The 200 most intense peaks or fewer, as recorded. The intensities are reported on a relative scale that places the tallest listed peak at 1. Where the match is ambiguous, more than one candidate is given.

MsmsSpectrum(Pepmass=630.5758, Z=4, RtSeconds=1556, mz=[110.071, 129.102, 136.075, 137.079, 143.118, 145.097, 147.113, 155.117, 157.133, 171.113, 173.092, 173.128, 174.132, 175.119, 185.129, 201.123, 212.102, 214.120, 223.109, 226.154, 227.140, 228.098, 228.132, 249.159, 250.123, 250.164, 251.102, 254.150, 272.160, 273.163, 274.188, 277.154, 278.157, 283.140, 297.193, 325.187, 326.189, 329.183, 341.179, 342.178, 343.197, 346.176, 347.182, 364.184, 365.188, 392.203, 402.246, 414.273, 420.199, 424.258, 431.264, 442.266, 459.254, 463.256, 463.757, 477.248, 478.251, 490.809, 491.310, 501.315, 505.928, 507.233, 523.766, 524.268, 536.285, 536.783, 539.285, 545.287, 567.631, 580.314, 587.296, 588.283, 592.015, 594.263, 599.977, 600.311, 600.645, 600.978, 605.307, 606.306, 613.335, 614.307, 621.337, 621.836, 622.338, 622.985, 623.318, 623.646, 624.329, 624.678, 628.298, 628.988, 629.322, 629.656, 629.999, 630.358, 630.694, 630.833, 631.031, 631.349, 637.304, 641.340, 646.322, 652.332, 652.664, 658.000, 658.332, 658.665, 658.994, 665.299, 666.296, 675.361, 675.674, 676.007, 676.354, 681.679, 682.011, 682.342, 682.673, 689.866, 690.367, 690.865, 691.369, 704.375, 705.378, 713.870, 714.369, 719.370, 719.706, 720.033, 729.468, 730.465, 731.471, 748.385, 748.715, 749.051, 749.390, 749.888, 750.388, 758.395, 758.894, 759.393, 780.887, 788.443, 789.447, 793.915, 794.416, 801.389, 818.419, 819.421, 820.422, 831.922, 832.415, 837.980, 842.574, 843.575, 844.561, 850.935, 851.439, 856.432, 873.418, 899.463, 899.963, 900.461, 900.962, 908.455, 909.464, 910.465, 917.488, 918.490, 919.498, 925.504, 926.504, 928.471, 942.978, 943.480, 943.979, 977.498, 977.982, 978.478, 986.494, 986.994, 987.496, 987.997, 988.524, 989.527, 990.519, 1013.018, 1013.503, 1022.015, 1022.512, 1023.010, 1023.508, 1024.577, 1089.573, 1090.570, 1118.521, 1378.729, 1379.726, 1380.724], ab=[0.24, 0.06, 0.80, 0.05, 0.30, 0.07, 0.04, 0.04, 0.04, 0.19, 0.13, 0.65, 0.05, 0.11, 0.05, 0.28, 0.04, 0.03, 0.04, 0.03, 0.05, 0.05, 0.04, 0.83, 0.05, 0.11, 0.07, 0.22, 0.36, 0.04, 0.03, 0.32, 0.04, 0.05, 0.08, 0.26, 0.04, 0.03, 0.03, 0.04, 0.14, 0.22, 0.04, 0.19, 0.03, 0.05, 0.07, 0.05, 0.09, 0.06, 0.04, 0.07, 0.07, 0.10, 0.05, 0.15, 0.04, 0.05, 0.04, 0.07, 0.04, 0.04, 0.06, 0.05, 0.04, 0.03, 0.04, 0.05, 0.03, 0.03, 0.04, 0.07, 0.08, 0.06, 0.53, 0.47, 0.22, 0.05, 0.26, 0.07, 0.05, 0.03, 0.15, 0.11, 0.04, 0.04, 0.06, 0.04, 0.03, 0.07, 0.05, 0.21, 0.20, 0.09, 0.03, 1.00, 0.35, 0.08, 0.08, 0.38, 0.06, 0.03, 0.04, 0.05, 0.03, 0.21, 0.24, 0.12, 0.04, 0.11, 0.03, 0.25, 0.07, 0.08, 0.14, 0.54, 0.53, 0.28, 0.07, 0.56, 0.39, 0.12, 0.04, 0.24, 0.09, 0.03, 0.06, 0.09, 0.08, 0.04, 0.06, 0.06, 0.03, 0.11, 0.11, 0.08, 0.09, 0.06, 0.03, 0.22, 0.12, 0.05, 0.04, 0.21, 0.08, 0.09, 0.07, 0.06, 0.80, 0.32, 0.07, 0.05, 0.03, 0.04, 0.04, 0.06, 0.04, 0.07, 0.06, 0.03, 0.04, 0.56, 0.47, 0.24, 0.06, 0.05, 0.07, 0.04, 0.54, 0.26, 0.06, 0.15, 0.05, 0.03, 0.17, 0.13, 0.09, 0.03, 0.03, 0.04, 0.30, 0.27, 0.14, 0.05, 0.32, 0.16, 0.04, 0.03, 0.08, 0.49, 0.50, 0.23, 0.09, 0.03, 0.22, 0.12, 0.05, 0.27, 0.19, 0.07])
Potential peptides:
  LYSIASSPNAHPEQVHLC(+71.04)VGAVR	90%
Mods: propionamide on C18 | Calculated mass: 2518.2751 Da | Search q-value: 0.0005 | Taxon: Akkermansia muciniphila | Precursor neutral mass: 2518.274 Da | Order taken from the database: L1-Y2, E13-Q14, G20-A21
Ions assigned: 249.159 = a2; 136.075 = immonium Y; 173.128 = SI-28 internal; 899.463 = y16^2; 689.866 = y12^2; 681.679 = y19^3; 682.011 = y19^3+i; 599.977 = y16^3; 1022.512 = y19^2+i; 1022.015 = y19^2; 600.311 = y16^3+i; 899.963 = y16^2+i; 690.367 = y12^2+i; 272.160 = SIA internal; 277.154 = b2; 143.118 = AV-28 internal; 986.494 = y18^2; 682.342 = y19^3+2i; 201.123 = SI internal; 1378.729 = y12; 986.994 = y18^2+i; 675.361 = y6; 658.332 = y18^3+i; 110.071 = immonium H; 704.375 = PEQVHL internal; 900.461 = y16^2+2i; 1023.010 = y19^2+2i; 346.176 = b3-18; 254.150 = SIA-18 internal; 758.395 = y13^2; 600.645 = y16^3+2i; 658.000 = y18^3; 788.443 = y7; 171.113 = AV internal; 364.184 = b3; 1379.726 = y12+i; 942.978 = y17^2; 925.504 = y8; 987.496 = y18^2+2i; 943.480 = y17^2+i; 758.894 = y13^2+i; 690.865 = y12^2+2i; 658.665 = y18^3+2i; 748.385 = y21^3; 748.715 = y21^3+i; 250.164 = a2+i; 175.119 = y1; 463.256 = y8^2; 719.370 = y20^3; 749.390 = y21^3+3i; 943.979 = y17^2+2i; 420.199 = PNAH internal; 1023.508 = y19^2+3i; 793.915 = y14^2; 705.378 = PEQVHL internal+i; 719.706 = y20^3+i; 749.051 = y21^3+2i; 1013.503 = y19-17^2; 789.447 = y7+i; 682.673 = y19^3+3i; 501.315 = y5; 794.416 = y14^2+i; 850.935 = y15^2; 402.246 = y4; 251.102 = YS internal; 1380.724 = y12+2i; 900.962 = y16^2+3i; 851.439 = y15^2+i; 463.757 = y8^2+i; 185.129 = IA internal; 600.978 = y16^3+3i; 926.504 = y8+i; 759.393 = y13^2+2i; 137.079 = immonium Y+i; 524.268 = VHLC(+71.04) internal; 174.132 = SI-28 internal+i; 987.997 = y18^2+3i; 283.140 = PNA internal; 278.157 = b2+i; 157.133 = IA-28 internal; 273.163 = SIA internal+i; 658.994 = y18^3+3i; 978.478 = y18-17^2+i; 212.102 = PN internal; 223.109 = YS-28 internal; 691.369 = y12^2+3i; 347.182 = b3-18+i; 228.132 = QV internal; 365.188 = b3+i; 977.498 = y18-18^2; 977.982 = y18-17^2; 1024.577 = y9; 567.631 = y15^3; 641.340 = y11^2; 274.188 = y2

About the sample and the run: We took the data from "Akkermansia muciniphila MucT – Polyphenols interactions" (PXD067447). The sample under study is from Akkermansia muciniphila ATCC BAA-835. Experimental condition: strain: MucT (ATCC BAA-835); material: cells; medium: basal medium; treatment: vehicle control; time: 21 h. enzyme=trypsin. Spectra were recorded on Orbitrap Exploris 480 using HCD fragmentation.